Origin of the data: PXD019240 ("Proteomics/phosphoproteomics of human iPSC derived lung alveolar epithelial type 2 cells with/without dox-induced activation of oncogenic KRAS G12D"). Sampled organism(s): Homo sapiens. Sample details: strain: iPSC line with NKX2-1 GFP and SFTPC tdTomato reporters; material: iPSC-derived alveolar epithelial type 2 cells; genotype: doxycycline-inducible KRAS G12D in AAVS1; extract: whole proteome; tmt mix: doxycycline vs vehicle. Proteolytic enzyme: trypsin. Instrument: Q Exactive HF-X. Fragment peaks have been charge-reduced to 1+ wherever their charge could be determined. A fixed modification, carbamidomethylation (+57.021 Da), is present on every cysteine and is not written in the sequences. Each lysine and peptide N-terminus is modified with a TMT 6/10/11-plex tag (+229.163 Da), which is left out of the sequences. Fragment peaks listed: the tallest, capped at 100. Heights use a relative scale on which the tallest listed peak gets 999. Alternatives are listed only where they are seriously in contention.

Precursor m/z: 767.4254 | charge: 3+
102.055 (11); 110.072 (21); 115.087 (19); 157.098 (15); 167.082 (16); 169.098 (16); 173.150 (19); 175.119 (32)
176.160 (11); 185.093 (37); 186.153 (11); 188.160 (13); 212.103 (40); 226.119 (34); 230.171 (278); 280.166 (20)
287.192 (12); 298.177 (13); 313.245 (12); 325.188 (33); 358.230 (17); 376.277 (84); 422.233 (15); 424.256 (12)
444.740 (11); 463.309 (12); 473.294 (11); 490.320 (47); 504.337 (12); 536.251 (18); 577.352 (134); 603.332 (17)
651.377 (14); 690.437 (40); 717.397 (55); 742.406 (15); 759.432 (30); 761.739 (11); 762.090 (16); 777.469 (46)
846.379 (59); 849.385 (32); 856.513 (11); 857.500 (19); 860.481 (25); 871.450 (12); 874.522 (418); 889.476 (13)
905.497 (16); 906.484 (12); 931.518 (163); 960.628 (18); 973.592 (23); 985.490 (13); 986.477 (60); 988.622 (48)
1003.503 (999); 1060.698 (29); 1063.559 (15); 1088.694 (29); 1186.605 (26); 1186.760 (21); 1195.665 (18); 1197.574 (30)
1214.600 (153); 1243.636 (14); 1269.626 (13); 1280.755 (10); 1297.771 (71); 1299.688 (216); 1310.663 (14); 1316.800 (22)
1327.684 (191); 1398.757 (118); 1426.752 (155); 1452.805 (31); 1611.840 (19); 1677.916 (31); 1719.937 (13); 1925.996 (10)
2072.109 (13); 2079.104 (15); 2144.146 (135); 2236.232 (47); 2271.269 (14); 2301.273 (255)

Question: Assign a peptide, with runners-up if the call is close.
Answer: GASGTREDPNLVPSISNK 99%

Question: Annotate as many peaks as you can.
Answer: {"1003.503": "b8", "874.522": "y6", "230.171": "intact tag", "1299.688": "a11", "1327.684": "b11", "1426.752": "b12", "1214.600": "b10", "577.352": "y3", "1398.757": "a12", "376.277": "y1", "1297.771": "y10", "986.477": "b8-NH3", "490.320": "y2", "777.469": "y5", "690.437": "y4", "212.103": "internal PN", "185.093": "internal PS", "325.188": "internal PNL", "1197.574": "b10-NH3", "759.432": "b6", "1186.605": "a10", "973.592": "y7", "280.166": "internal PSI-H2O", "857.500": "y6-NH3", "603.332": "b5", "358.230": "b2", "167.082": "internal PS-H2O", "157.098": "internal PS-CO", "742.406": "b6-NH3", "1310.663": "b11-NH3", "985.490": "b8-H2O", "298.177": "internal PSI", "287.192": "b1", "871.450": "b7-NH3", "424.256": "internal PNLV", "444.740": "b7²⁺", "102.055": "immonium E", "473.294": "y2-NH3", "856.513": "y6-H2O", "1280.755": "y10-NH3"}

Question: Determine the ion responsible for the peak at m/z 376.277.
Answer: That peak, m/z 376.277, is y1: the last residue (K), charge 1+.

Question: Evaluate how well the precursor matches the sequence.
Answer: +0.3 ppm, based on a calculated m/z of 767.4252.